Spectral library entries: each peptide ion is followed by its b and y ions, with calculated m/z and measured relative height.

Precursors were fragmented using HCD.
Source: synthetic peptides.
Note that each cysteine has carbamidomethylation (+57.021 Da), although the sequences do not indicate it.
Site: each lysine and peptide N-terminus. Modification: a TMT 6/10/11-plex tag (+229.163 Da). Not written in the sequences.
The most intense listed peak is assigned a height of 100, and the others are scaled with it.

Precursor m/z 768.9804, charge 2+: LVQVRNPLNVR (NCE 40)
```text
175.119 , 100 <y1+>
274.187 , 14 <y2+>
343.254 , 73 <b1+>
388.230 , 6 <y3+>
413.279 , 10 <b5++>
442.323 , 39 <b2+>
470.301 , 10 <b6++>
501.314 , 6 <y4+>
518.827 , 7 <b7++>
570.381 , 48 <b3+>
575.369 , 10 <b8++>
597.857 , 6 <y10++>
598.367 , 30 <y5+>
632.390 , 26 <b9++>
669.450 , 20 <b4+>
681.925 , 9 <b10++>
712.410 , 18 <y6+>
825.551 , 9 <b5+>
939.594 , 7 <b6+>
967.580 , 4 <y8+>
1149.731 , 7 <b8+>
1263.773 , 12 <b9+>
```

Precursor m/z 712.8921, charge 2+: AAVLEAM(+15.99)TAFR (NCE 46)
```text
175.119 , 67 <y1+>
301.207 , 72 <b1+>
322.187 , 10 <y2+>
372.244 , 97 <b2+>
393.224 , 57 <y3+>
471.313 , 100 <b3+>
494.272 , 16 <y4+>
584.397 , 62 <b4+>
713.440 , 58 <b5+>
784.477 , 20 <b6+>
```

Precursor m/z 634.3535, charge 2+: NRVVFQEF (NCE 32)
```text
166.086 , 20 <y1+>
295.129 , 3 <y2+>
344.213 , 3 <b1+>
349.729 , 12 <b4++>
423.187 , 3 <y3+>
423.263 , 17 <b5++>
487.293 , 58 <b6++>
500.314 , 7 <b2+>
551.814 , 100 <b7++>
570.256 , 3 <y4+>
599.383 , 4 <b3+>
698.451 , 11 <b4+>
845.519 , 12 <b5+>
924.494 , 2 <y7+>
973.578 , 14 <b6+>
1102.621 , 5 <b7+>
```